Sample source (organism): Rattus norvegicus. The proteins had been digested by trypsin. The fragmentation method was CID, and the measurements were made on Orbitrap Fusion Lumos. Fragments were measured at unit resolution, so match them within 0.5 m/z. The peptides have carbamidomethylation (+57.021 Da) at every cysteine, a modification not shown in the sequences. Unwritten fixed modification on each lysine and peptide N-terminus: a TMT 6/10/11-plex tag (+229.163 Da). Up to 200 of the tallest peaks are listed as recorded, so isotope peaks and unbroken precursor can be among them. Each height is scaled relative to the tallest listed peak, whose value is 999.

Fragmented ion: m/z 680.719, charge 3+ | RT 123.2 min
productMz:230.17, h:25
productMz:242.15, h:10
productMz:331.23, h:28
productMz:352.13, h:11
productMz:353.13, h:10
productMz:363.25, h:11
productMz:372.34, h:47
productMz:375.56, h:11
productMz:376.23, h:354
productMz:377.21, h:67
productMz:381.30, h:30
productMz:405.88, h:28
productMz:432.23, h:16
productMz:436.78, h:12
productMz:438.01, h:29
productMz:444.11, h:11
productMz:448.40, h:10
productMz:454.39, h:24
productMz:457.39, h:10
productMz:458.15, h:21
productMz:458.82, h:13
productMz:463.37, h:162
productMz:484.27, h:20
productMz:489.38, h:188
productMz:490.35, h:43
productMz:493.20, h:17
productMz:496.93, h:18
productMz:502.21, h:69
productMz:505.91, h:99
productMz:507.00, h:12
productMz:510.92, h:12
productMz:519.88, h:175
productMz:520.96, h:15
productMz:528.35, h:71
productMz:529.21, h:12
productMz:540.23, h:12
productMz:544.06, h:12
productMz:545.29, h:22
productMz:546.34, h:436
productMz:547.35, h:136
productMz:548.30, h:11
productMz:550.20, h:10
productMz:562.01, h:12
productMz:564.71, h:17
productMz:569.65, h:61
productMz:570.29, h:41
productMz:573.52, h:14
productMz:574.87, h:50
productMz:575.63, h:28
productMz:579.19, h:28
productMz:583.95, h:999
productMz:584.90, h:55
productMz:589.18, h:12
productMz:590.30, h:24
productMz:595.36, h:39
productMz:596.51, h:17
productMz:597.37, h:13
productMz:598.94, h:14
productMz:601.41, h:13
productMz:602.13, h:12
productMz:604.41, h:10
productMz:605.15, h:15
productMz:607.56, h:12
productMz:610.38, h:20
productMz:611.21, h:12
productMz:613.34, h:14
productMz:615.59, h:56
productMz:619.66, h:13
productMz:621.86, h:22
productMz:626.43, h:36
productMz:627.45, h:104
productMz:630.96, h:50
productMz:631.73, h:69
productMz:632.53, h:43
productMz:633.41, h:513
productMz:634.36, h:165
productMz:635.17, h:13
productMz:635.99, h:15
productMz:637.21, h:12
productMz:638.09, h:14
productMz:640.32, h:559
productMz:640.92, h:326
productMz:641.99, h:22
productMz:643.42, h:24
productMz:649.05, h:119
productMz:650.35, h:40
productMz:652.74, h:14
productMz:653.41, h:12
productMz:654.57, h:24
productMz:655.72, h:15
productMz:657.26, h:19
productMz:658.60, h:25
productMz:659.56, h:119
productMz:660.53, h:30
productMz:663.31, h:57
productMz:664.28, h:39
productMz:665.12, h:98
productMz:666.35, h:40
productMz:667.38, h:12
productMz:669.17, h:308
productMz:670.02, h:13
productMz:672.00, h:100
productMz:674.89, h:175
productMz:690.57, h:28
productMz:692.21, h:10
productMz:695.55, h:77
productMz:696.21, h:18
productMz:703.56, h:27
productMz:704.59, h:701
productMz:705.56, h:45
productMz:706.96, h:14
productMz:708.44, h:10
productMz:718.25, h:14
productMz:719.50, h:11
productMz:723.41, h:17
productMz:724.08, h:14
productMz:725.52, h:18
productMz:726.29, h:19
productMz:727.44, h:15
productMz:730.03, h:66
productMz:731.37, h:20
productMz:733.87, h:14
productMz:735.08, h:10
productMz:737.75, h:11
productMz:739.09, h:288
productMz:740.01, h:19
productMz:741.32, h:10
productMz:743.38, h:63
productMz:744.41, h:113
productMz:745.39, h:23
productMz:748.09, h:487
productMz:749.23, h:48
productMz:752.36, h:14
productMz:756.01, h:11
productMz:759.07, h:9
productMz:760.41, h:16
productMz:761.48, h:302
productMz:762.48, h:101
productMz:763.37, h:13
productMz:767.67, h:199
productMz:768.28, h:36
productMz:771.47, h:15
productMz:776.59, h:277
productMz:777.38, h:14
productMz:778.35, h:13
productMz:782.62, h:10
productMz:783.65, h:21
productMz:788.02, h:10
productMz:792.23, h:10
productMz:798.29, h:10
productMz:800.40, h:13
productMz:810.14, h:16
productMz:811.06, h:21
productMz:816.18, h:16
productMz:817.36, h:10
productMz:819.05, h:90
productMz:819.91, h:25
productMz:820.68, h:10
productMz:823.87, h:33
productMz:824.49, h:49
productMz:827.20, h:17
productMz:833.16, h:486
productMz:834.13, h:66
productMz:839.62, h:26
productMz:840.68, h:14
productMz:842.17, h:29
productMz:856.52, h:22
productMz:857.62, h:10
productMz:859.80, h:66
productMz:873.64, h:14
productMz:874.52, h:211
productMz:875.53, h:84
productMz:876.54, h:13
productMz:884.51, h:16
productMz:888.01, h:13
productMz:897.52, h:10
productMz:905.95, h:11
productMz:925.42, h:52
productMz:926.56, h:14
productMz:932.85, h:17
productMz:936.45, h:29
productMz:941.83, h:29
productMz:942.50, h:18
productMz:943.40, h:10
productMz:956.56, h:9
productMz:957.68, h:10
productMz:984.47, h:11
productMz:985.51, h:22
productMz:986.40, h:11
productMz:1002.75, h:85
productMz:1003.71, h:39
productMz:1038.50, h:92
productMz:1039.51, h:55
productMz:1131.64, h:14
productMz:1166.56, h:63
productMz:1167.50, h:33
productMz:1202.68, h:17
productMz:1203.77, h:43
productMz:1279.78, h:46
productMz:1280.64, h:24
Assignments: y1 +K = 376.23, y2 +L = 489.38, y3 +G = 546.34, y4 +S = 633.41, y5 +Q = 761.48, y6 +L = 874.52, y7 +Q = 1002.75, b3 +IDH = 595.36, b6 +SQD = 925.42, b6++ = 463.37, b7 +I = 1038.50, b7++ = 519.88, b8 +Q = 1166.56, b8++ = 583.95, b9 +L = 1279.78, b9++ = 640.32, b10++ +Q = 704.59, b11++ +S = 748.09, b12++ +G = 776.59, b13++ +L = 833.16, y5-NH3 = 744.41, y6-H2O = 856.52, b11-H2O++ = 739.09, b12-H2O++ = 767.67, precursor-H2O+++ = 674.89, y1 iso1 = 377.21, y2 iso1 = 490.35, y3 iso1 = 547.35, b3 iso1 = 596.51, y4 iso1 = 634.36, y5-NH3 iso1 = 745.39, y5 iso1 = 762.48, y6-H2O iso1 = 857.62, y6 iso1 = 875.53, b6 iso1 = 926.56, y7 iso1 = 1003.71, b7 iso1 = 1039.51, b8 iso1 = 1167.50, b9 iso1 = 1280.64
Assignment: IDHSQDIQLQSGLK
ID confidence: very high
Also possible: none close
Monoisotopic mass: 2039.1417 Da
Explained intensity: 62%
Protein's organism: Rattus norvegicus
Observed mass: 2039.135 Da
Specificity: one end was not made by the enzyme
Order not fixed by the main ion series: I1-H3, S4-D6